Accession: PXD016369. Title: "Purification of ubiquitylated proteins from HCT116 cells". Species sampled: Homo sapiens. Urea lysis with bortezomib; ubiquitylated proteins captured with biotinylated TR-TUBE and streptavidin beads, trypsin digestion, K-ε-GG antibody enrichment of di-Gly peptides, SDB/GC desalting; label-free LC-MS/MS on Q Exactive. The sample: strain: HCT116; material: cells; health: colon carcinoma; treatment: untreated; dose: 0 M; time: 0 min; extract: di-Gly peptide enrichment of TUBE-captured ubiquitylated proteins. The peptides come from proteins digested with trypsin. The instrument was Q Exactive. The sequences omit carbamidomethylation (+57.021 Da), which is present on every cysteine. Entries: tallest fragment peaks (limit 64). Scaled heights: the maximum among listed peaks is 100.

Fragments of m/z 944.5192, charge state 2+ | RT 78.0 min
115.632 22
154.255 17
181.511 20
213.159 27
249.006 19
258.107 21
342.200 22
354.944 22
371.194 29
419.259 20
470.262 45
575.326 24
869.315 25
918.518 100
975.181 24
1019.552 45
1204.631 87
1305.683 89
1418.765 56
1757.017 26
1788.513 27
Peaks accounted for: 575.326: y4, 918.518: y7 +PVF, 1019.552: y8 +T, 1204.631: y10 +GQ, 1305.683: y11 +T, 1418.765: y12 +L, 213.159: b2 +VL, 342.200: b3 +E, 470.262: b4 +Q, 258.107: int(EQ)
Match: VLEQLTGQTPVFSK[+114.0429]AR
Conf.: confident, 99%
Modified residues: a diglycine remnant of ubiquitin on K14; Chemical formula: C83H138N24O26; Calculated mass: 1887.0214 Da; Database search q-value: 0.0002; Protein: Large ribosomal subunit protein uL5 (RPL11, P62913); Position in protein: 39-54; Species: Homo sapiens; Stretches of unproven order: V1-L2, G7-Q8, P10-F12, S13-R16